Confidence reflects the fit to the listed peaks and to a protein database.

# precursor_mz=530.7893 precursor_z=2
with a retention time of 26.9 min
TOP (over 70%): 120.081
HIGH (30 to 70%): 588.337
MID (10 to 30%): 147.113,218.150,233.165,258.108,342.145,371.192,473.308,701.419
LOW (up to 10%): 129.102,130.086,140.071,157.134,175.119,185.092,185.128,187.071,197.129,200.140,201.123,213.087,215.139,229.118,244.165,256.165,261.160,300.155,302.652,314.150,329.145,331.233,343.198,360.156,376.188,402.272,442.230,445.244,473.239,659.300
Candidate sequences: {"(-17.03)-QTFLDAAIAK": "99%"}
Formula: C49H77N11O15 | Monoisotopic mass: 1059.5601 Da | Mass error: +3.8 ppm | From protein: Thylakoid lumenal 29 kDa protein, chloroplastic (LOC100831503, I1J1F2) | Protein positions: 210-219 | Species: Brachypodium distachyon | Order not fixed by the main ion series: Q1-T2
Interpreted peaks: 120.081 -> imm. F; 129.102 -> y1-H2O; 130.086 -> y1-NH3; 147.113 -> y1; 157.134 -> AI-CO internal; 185.092 -> a2; 185.128 -> AI internal; 187.071 -> DA internal; 200.140 -> y2-H2O; 201.123 -> y2-NH3; 213.087 -> b2; 218.150 -> y2; 229.118 -> LD internal; 233.165 -> FL-CO internal; 256.165 -> AAI internal; 258.108 -> DAA internal; 261.160 -> FL internal; 300.155 -> LDA internal; 331.233 -> y3; 342.145 -> b3-H2O; 360.156 -> b3; 371.192 -> LDAA internal; 376.188 -> FLD internal; 402.272 -> y4; 445.244 -> a4; 473.239 -> b4; 473.308 -> y5; 588.337 -> y6; 659.300 -> b6; 701.419 -> y7

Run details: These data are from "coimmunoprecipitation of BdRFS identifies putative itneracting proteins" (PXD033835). The sample under study is from Brachypodium distachyon. Experimental condition: material: leaf; health: healthy; extract: co-immunoprecipitation eluate, in-gel trypsin digest. The peptides result from digestion with trypsin. The spectra come from Q Exactive HF, and fragmentation was by HCD.